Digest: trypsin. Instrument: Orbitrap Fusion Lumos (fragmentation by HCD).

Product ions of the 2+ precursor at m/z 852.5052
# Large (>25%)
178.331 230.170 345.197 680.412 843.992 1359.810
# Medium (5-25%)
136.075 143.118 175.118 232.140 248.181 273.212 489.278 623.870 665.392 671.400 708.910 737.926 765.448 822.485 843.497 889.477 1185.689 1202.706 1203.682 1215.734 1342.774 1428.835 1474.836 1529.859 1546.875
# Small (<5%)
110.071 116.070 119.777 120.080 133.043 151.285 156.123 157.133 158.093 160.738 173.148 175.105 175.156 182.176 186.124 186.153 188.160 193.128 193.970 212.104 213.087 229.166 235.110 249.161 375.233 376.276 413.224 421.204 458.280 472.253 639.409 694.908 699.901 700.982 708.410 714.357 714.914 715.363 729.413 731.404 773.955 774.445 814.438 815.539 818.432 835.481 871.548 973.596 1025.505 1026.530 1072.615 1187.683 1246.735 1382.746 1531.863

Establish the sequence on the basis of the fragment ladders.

Precursor m/z 852.5052, charge 2+, neutral mass 1702.996 Da.

y ions in order from the C-terminus, measured from water plus a proton (19.018):
y1 175.118: +156.100 = R
y3 375.233: +200.115 = perhaps L/I + S, or T + V (order unknown)
y4 489.278: +114.045 = N
y6 731.404: +242.126 = perhaps E + L/I (order unknown)
y7 818.432: +87.028 = S
y8 889.477: +71.045 = A
y9 1246.735: +357.258 = K(+229.16)
y10 1359.810: +113.075 = L/I
The gap from the last y ion to the whole peptide (MH+) is 344.19, which corresponds to a mass that would fit D, after taking off the terminal +229.16

Reading the b ions from the N-terminus, with a proton (1.007) as the start:
b1 345.197: +344.190 = a mass that would fit D, after taking off the terminal +229.16
b2 458.280: +113.083 = L/I
b3 815.539: +357.259 = K(+229.16)
b5 973.596: +158.057 = perhaps A + S, or G + T (order unknown)
b7 1215.734: +242.138 = perhaps E + L/I (order unknown)

These steps get as far as {344.190}LK[TMT6plex]AS{242.138}N{200.115}R, leaving the gaps open. Leu and Ile weigh the same, so both are written L.

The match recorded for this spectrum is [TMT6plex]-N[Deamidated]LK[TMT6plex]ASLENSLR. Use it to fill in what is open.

344.190: [TMT6plex]-N[Deamidated], 344.190 by calculation
242.138: LE, 242.127 by calculation
200.115: SL, 200.116 by calculation
Total: 1702.998 Da calculated, 1702.996 Da from the precursor.

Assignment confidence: high, 99%
Matched peaks: 175.118 y1+; 375.233 y3+; 489.278 y4+; 731.404 y6+; 818.432 y7+; 889.477 y8+; 1246.735 y9+; 623.870 y9++; 1359.810 y10+; 680.412 y10++; 345.197 b1+; 458.280 b2+; 815.539 b3+; 973.596 b5+; 1215.734 b7+; 665.392 b8++; 708.910 b9++; 765.448 b10++; 158.093 y1-NH3+; 472.253 y4-NH3+; 1342.774 y10-NH3+; 671.400 y10-H2O++; 699.901 b9-H2O++; 843.497 parent-H2O++; 843.992 parent-NH3++; 230.170 tag ion